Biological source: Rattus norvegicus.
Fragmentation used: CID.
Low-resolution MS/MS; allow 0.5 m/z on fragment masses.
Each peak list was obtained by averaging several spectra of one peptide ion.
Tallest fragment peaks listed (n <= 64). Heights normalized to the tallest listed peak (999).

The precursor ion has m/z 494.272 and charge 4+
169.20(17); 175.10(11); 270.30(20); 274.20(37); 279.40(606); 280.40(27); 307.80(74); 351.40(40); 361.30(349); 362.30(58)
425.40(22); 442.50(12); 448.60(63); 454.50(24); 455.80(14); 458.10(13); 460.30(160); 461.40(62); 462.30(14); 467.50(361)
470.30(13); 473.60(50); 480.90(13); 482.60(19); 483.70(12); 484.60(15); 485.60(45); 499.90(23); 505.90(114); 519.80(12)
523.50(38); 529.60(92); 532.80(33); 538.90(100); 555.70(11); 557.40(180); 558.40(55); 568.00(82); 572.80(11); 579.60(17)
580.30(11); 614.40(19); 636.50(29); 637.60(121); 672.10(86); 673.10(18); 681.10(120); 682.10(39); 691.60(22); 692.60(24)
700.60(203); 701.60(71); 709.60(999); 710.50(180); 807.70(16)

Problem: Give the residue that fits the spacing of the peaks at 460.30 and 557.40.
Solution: Gap of 97.10 observed, consistent with residue mass 97.05 for proline (P).

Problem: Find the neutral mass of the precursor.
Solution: 1973.059 Da. Working: subtract the proton mass 1.00728 from the m/z, then multiply by 4.

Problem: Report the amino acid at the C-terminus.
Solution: R, that is, arginine.

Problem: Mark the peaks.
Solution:
274.20: y2+
361.30: y3+
460.30: y4+
557.40: y5+
279.40: y5++
307.80: y6++
351.40: y7++
636.50: y13++
637.60: b12++
681.10: b13++
709.60: b14++
505.90: b15+++
568.00: b17+++
529.60: y11-H2O++
672.10: b13-H2O++
700.60: b14-H2O++
362.30: y3+ iso1
461.40: y4+ iso1
558.40: y5+ iso1

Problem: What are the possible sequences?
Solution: FLGKKEPVSTGESGPVSVR
Reliability: 99%